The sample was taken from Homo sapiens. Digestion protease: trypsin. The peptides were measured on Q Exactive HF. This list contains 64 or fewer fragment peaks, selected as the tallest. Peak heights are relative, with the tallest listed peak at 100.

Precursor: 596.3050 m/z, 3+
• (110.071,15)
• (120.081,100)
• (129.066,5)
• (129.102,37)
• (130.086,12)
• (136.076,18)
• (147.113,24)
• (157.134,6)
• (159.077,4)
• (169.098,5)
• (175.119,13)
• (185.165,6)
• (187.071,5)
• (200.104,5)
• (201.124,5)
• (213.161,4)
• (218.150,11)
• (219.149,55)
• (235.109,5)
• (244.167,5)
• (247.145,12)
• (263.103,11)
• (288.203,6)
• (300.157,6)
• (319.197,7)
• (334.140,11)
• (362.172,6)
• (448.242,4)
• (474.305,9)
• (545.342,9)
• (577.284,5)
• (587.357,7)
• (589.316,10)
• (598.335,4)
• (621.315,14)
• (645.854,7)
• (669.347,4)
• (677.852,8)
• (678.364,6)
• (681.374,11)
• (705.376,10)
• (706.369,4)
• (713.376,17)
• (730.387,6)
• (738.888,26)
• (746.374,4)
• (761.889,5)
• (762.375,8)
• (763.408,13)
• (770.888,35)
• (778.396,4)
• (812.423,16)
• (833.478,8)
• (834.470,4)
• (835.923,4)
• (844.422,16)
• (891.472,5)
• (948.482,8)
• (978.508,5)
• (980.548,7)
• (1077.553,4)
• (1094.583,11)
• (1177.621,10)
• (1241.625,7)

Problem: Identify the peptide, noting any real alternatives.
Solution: VFDAIM[Oxidation]NFKKEETAK, high

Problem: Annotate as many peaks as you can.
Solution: 120.08 is F immonium; 219.15 is a2; 129.10 is y1-H2O; 770.89 is y13++; 738.89 is y13-CH4SO++; 147.11 is y1; 713.38 is y12++; 844.42 is y14++; 812.42 is y14-CH4SO++; 621.32 is y10++; 130.09 is y1-NH3; 247.15 is b2; 1094.58 is y9; 334.14 is internal FDA; 218.15 is y2; 681.37 is y12-CH4SO++; 263.10 is internal FD; 705.38 is y6; 589.32 is y10-CH4SO++; 1177.62 is y10-CH4SO; 762.38 is y13-NH3++; 677.85 is y11++; 833.48 is y7; 645.85 is y11-CH4SO++; 1241.63 is y10; 319.20 is y3; 980.55 is y8; 300.16 is internal DAI; 362.17 is b3; 577.28 is y5; 187.07 is internal DA; 201.12 is y2-NH3; 761.89 is y13-H2O++; 235.11 is internal FD-CO; 448.24 is y4; 669.35 is y11-NH3++; 1077.55 is y9-NH3; 159.08 is internal DA-CO

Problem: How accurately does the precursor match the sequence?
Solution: By calculation the m/z is 596.3063, which means an error of -2.2 ppm.

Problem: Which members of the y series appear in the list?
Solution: y1, y2, y3, y4, y5, y6, y7, y8, y9, y10, y11, y12, y13 and y14.

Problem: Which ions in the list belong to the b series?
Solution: b2 and b3.

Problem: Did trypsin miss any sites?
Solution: 2, on the C-terminal side of K9 and K10.